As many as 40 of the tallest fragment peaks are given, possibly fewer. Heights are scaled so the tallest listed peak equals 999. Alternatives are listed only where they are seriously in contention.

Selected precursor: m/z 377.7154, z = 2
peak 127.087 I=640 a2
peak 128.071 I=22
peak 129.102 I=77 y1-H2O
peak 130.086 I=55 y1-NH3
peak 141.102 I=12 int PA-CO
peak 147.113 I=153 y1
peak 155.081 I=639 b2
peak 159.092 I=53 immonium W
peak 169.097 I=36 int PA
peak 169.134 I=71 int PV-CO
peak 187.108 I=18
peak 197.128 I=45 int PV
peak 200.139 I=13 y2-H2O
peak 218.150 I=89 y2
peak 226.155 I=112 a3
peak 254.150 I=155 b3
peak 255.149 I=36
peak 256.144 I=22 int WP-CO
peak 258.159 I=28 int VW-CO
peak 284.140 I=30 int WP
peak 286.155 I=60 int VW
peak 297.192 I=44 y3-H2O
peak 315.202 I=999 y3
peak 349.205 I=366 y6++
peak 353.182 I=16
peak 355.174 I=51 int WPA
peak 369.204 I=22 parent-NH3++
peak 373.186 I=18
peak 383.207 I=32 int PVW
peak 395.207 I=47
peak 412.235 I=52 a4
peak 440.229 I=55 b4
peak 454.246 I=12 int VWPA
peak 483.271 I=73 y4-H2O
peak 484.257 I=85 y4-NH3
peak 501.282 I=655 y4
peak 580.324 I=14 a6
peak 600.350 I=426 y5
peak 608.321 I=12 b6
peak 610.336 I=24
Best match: GPVWPAK (very high, 99%)
Modifications: none
Chemical formula: C37H55N9O8
Calculated mass: 753.4174 Da
Intensity explained: 97%

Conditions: Sample conditions: run type: standard. Fragmented using HCD. Sample: chemically synthesised peptides.